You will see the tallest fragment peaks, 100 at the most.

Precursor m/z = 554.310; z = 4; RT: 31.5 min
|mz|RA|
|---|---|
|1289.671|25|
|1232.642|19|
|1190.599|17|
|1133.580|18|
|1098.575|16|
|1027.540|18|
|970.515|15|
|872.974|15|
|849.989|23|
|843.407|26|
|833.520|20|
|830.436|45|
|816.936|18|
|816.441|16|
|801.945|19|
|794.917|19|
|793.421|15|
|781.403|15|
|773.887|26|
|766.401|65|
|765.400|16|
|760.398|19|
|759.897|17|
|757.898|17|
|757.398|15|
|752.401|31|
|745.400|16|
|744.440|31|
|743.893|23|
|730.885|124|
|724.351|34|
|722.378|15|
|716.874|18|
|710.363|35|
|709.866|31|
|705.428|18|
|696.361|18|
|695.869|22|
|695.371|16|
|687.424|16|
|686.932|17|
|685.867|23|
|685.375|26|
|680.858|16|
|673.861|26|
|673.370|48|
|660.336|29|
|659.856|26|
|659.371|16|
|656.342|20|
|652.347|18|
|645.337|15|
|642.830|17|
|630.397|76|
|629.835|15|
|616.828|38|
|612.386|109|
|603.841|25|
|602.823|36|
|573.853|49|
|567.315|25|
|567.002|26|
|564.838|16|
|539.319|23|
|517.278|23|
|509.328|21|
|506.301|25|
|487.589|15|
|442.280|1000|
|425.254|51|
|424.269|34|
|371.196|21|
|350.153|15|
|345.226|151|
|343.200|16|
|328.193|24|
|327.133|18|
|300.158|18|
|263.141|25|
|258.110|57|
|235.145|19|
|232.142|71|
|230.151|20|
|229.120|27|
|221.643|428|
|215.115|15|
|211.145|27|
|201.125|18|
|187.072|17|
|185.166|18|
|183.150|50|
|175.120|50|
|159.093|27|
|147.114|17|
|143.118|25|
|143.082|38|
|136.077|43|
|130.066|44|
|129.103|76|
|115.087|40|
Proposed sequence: AADIERKWYVIDAAGLPLGR, 0.99
Explained intensity: 65%
Observed mass: 2213.211 Da
What each peak is:
mz,ion
442.28,y_4
221.64,y_4^2
345.23,y_3
730.89,b_12^2
612.39,y_6
232.14,y_2
766.40,b_13^2
258.11,b_3
425.25,y_4-17
175.12,y_1
183.15,int(LP-28)
673.37,b_11^2
830.44,b_15^2
136.08,imm(Y)
115.09,a_2
143.08,b_2
616.83,b_10^2
424.27,y_4-18
229.12,int(DI)
159.09,imm(W)
211.15,int(LP)
263.14,int(YV)
371.20,b_4
656.34,b_6
235.15,int(YV-28)
1232.64,b_10
1133.58,b_9
300.16,int(ADI)
201.13,int(DI-28)
757.90,b_13-18^2 13C
187.07,int(AD)
343.20,a_4
350.15,int(WY)
970.52,b_8
215.12,y_2-17
487.59,b_12^3
757.40,b_13-18^2
Further peaks fit a co-eluting peptide: TKWTPNDLLEALKAKPYVK, charge 4, m/z 554.57; its peaks: y_1 147.11, b_2 230.15, y_4 506.30, b_4 517.28, y_6 705.43, b_7 843.41

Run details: Species: Acididesulfobacillus acetoxydans. The sample: strain: DSM 29876; material: cells; medium: anoxic basal medium with glycerol and yeast extract; time: mid-exponential phase; treatment: sulfate as electron acceptor (20 mM sulfate). Digestion: trypsin. MS instrument: Orbitrap Exploris 480 | fragmentation: HCD.